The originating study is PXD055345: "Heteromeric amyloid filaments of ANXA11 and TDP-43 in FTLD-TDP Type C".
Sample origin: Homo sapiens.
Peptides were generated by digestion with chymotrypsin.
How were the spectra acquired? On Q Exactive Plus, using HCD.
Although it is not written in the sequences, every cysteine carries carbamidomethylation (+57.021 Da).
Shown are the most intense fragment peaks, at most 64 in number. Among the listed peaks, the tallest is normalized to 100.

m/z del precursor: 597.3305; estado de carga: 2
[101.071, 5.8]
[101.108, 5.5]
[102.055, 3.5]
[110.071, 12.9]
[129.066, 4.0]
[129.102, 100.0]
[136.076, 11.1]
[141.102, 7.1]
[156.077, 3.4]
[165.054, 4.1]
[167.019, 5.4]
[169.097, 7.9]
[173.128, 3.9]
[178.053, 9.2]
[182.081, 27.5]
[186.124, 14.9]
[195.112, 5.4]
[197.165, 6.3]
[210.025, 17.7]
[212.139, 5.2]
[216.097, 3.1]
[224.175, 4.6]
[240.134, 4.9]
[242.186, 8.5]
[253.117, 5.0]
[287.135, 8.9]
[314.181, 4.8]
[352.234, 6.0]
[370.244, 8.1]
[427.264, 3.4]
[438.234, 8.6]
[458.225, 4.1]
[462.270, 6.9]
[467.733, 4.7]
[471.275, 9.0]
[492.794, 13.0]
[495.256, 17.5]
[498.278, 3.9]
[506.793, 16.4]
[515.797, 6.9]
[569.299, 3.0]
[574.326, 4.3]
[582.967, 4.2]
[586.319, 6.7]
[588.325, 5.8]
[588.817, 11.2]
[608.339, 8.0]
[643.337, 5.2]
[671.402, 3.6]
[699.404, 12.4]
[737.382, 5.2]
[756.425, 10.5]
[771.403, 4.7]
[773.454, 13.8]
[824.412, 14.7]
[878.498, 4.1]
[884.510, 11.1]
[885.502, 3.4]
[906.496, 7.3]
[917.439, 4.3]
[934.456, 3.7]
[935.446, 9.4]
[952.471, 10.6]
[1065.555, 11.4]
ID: KLQSEIGKGAY
Assignment confidence: 99%
Modified residues: none
Theoretical neutral mass: 1192.6452 Da
Bond coverage: 10 of 10
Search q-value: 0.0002
From protein: Calcium/calmodulin-dependent protein kinase kinase 1 (CAMKK1, Q8N5S9)
Species: Homo sapiens
Observed mass: 1192.646 Da
Order taken from the database: none
Identified fragments:
[101.071, 5.8] <imm. Q>
[101.108, 5.5] <a1>
[102.055, 3.5] <imm. E>
[110.071, 12.9] <?>
[129.066, 4.0] <GA internal>
[129.102, 100.0] <?>
[136.076, 11.1] <imm. Y>
[141.102, 7.1] <?>
[156.077, 3.4] <?>
[165.054, 4.1] <?>
[167.019, 5.4] <?>
[169.097, 7.9] <?>
[173.128, 3.9] <?>
[178.053, 9.2] <?>
[182.081, 27.5] <y1>
[186.124, 14.9] <GK internal>
[195.112, 5.4] <?>
[197.165, 6.3] <?>
[210.025, 17.7] <?>
[212.139, 5.2] <?>
[216.097, 3.1] <QS internal>
[224.175, 4.6] <b2-H2O>
[240.134, 4.9] <?>
[242.186, 8.5] <b2>
[253.117, 5.0] <y2>
[287.135, 8.9] <?>
[314.181, 4.8] <GKGA internal>
[352.234, 6.0] <b3-H2O>
[370.244, 8.1] <b3>
[427.264, 3.4] <?>
[438.234, 8.6] <y4>
[458.225, 4.1] <LQSE internal>
[462.270, 6.9] <b9-H2O++>
[467.733, 4.7] <y9-H2O++>
[471.275, 9.0] <b9++>
[492.794, 13.0] <?>
[495.256, 17.5] <y5>
[498.278, 3.9] <b10-NH3++>
[506.793, 16.4] <b10++>
[515.797, 6.9] <?>
[569.299, 3.0] <?>
[574.326, 4.3] <?>
[582.967, 4.2] <?>
[586.319, 6.7] <b5>
[588.325, 5.8] <precursor-H2O++>
[588.817, 11.2] <precursor-NH3++>
[608.339, 8.0] <y6>
[643.337, 5.2] <?>
[671.402, 3.6] <?>
[699.404, 12.4] <b6>
[737.382, 5.2] <y7>
[756.425, 10.5] <b7>
[771.403, 4.7] <?>
[773.454, 13.8] <?>
[824.412, 14.7] <y8>
[878.498, 4.1] <?>
[884.510, 11.1] <b8>
[885.502, 3.4] <?>
[906.496, 7.3] <?>
[917.439, 4.3] <?>
[934.456, 3.7] <y9-H2O>
[935.446, 9.4] <y9-NH3>
[952.471, 10.6] <y9>
[1065.555, 11.4] <y10>